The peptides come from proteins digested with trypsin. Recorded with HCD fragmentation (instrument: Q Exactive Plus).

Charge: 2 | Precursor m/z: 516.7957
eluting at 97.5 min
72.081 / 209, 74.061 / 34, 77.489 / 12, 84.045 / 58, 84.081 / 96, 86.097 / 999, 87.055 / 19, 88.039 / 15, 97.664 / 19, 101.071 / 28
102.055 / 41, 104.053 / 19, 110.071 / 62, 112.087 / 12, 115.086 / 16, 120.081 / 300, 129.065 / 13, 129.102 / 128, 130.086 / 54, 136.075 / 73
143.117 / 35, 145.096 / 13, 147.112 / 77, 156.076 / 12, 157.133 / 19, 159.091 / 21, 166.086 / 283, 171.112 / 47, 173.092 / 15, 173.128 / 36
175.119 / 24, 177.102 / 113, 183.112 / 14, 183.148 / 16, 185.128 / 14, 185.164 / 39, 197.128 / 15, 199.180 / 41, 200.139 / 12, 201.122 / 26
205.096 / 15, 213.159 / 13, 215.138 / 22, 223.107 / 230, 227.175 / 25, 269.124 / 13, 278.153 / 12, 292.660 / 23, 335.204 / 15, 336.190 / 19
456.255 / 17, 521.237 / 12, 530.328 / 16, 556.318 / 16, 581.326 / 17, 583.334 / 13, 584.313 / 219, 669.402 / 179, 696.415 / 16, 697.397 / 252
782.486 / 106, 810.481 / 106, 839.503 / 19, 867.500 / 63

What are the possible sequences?
ERVAQILGF
Probability: 95%
Close rivals: none found

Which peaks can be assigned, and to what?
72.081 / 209 immonium V, 74.061 / 34 ?, 77.489 / 12 ?, 84.045 / 58 immonium E-H2O, 84.081 / 96 ?, 86.097 / 999 immonium L/I, 87.055 / 19 ?, 88.039 / 15 ?, 97.664 / 19 ?, 101.071 / 28 immonium Q
102.055 / 41 a(1), 104.053 / 19 ?, 110.071 / 62 ?, 112.087 / 12 immonium R-NH3, 115.086 / 16 ?, 120.081 / 300 immonium F, 129.065 / 13 ?, 129.102 / 128 ?, 130.086 / 54 ?, 136.075 / 73 ?
143.117 / 35 int VA-CO, 145.096 / 13 ?, 147.112 / 77 ?, 156.076 / 12 ?, 157.133 / 19 ?, 159.091 / 21 ?, 166.086 / 283 y(1), 171.112 / 47 int VA, 173.092 / 15 ?, 173.128 / 36 ?
175.119 / 24 ?, 177.102 / 113 ?, 183.112 / 14 ?, 183.148 / 16 ?, 185.128 / 14 ?, 185.164 / 39 ?, 197.128 / 15 ?, 199.180 / 41 int IL-CO, 200.139 / 12 ?, 201.122 / 26 ?
205.096 / 15 y(2)-H2O, 213.159 / 13 ?, 215.138 / 22 ?, 223.107 / 230 y(2), 227.175 / 25 int IL, 269.124 / 13 b(2)-NH3, 278.153 / 12 ?, 292.660 / 23 b(5)^2, 335.204 / 15 ?, 336.190 / 19 y(3)
456.255 / 17 b(4), 521.237 / 12 ?, 530.328 / 16 ?, 556.318 / 16 a(5), 581.326 / 17 ?, 583.334 / 13 ?, 584.313 / 219 b(5), 669.402 / 179 a(6), 696.415 / 16 ?, 697.397 / 252 b(6)
782.486 / 106 a(7), 810.481 / 106 b(7), 839.503 / 19 a(8), 867.500 / 63 b(8)